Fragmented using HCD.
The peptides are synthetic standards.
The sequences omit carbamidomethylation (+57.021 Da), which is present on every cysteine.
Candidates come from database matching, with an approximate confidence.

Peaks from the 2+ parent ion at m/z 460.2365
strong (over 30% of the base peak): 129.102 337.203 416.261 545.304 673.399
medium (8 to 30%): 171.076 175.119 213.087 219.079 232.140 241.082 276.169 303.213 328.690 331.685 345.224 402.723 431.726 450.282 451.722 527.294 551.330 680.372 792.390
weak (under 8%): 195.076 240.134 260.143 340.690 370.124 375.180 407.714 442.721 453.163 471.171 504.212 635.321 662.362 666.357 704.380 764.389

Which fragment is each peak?
175.119 y1, 232.140 y2, 345.224 y3, 416.261 y4, 545.304 y5, 673.399 y6, 337.203 y6(2+), 402.723 y7(2+), 504.212 b4, 527.294 y5-18, 328.690 y6-17(2+), 219.079 a2, 451.722 p-17(2+), 260.143 internal MK

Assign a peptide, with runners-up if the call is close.
DMKEAIGR
Confidence: 0.99
Runners-up: none close

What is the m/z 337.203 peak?
m/z 337.203: y6(2+), the last 6 residues (KEAIGR), charge 2+.

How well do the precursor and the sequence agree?
Referenced to the computed m/z of 460.2369, the error is -0.9 ppm.

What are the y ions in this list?
y1, y2, y3, y4, y5, y6 and y7.

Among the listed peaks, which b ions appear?
b4.